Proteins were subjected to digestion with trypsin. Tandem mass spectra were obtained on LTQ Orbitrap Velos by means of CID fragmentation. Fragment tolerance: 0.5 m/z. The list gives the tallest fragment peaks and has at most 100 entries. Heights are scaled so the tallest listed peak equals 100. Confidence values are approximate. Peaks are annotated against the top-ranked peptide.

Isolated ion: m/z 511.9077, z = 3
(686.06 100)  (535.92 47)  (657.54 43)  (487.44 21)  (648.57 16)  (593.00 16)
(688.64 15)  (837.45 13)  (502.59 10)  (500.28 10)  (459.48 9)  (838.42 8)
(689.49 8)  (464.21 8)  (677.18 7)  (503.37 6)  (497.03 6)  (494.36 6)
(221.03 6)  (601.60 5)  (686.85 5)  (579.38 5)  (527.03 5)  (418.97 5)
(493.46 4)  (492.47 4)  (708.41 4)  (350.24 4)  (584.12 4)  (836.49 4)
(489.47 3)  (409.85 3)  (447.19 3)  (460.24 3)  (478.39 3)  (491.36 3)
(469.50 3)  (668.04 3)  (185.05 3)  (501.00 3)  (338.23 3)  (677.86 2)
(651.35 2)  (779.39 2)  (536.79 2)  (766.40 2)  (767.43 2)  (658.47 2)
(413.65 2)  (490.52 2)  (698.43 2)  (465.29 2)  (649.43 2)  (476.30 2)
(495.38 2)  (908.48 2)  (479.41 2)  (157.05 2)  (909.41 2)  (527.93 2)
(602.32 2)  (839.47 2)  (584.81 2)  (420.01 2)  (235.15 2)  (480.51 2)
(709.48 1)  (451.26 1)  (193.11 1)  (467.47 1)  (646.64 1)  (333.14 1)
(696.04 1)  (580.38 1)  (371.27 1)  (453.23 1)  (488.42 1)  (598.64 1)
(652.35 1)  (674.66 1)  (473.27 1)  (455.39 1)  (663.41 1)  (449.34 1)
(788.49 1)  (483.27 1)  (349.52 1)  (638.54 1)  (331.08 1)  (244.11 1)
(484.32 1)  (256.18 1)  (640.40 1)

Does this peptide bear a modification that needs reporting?
No modifications to list.

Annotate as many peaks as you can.
b(2)	221.03
y(2)	338.23
b(3)	350.24
y(7)++	418.97
b(4)-NH3	447.19
b(4)	464.21
b(4) iso1	465.29
y(8)++	487.44
y(9)++	535.92
y(5)	579.38
y(5) iso1	580.38
y(10)++	593.00
y(11)-H2O++	648.57
y(11)++	657.54
y(12)++	686.06
y(6)	708.41
y(6) iso1	709.48
y(7)	836.49

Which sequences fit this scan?
YGENPHQEAGLYR
ID confidence: 99%

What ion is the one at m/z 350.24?
Peak at m/z 350.24, assigned b(3): the first 3 residues (YGE), charge 1+.

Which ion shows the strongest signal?
At m/z 686.06 the ion is y(12)++, which denotes the last 12 residues (GENPHQEAGLYR), charge 2+.

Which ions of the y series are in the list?
y2, y5, y6, y7, y8, y9, y10, y11 and y12.